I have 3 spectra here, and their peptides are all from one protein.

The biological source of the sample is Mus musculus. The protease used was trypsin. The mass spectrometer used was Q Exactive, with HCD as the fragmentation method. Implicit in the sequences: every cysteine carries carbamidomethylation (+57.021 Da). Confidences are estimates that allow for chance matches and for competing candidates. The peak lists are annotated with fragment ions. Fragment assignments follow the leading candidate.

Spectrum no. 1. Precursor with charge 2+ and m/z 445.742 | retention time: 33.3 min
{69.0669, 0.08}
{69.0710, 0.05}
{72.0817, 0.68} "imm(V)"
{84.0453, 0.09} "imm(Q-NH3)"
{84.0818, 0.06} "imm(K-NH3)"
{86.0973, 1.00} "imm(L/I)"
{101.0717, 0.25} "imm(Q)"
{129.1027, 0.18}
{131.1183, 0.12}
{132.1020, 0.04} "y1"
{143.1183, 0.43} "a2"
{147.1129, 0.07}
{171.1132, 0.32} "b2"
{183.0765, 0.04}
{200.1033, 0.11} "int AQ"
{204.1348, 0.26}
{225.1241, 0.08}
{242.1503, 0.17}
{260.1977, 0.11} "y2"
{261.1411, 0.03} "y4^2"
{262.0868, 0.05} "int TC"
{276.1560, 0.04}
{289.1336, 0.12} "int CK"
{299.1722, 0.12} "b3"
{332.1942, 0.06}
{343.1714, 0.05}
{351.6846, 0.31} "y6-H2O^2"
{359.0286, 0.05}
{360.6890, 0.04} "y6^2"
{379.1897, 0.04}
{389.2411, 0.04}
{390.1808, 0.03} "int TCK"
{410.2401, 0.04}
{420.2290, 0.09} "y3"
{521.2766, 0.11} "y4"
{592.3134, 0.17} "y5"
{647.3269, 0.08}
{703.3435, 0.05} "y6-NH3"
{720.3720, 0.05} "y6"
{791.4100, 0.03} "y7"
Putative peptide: VAQATCKL (prob. 99%)

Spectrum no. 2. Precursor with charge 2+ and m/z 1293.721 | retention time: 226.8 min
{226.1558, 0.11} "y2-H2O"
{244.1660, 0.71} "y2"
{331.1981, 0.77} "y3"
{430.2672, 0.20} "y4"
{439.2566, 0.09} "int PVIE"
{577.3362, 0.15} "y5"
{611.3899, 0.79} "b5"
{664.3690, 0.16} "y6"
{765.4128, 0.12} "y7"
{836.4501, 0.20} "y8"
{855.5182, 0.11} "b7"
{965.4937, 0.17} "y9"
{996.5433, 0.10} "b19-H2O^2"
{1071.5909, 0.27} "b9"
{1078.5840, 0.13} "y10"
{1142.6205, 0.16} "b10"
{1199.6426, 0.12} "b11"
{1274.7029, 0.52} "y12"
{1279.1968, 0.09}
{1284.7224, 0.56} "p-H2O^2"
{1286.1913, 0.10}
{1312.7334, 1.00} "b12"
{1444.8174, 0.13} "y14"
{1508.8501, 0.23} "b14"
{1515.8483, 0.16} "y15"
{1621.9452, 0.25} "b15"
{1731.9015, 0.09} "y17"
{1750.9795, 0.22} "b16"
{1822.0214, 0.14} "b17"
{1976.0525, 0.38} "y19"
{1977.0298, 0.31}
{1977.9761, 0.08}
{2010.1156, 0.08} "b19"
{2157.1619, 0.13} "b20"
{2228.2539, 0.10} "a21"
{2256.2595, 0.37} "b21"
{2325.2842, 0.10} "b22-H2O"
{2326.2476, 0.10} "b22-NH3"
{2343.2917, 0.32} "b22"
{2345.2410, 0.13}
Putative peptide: IRLIDMLSEAGLPVIEATSFVSPK (prob. 99%)

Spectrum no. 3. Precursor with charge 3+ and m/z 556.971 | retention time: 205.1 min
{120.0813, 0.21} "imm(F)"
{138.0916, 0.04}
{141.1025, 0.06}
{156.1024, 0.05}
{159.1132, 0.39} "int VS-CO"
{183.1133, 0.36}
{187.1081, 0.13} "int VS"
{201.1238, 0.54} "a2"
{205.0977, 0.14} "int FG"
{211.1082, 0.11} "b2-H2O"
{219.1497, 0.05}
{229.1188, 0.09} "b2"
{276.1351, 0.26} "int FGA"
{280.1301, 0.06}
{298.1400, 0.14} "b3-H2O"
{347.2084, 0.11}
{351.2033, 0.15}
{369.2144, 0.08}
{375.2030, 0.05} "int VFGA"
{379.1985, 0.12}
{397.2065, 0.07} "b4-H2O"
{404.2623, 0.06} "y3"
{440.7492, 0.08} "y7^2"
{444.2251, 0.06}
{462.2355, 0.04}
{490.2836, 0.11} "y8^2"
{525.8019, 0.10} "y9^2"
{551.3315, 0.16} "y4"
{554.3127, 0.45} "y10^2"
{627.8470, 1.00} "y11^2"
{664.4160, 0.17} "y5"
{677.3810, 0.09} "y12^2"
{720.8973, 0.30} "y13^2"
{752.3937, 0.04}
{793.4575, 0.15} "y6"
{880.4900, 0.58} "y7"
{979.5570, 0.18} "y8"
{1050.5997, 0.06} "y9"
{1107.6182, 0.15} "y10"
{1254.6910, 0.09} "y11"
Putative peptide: EVSVFGAVSELFTRK (prob. 99%)

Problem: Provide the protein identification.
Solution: Hydroxymethylglutaryl-CoA lyase, mitochondrial (Hmgcl, P38060).

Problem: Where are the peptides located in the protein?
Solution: IRLIDMLSEAGLPVIEATSFVSPK (57-80), EVSVFGAVSELFTRK (123-137), VAQATCKL (318-325).

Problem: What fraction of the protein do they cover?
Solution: The peptides include 47 of the 325 residues of the protein (14%).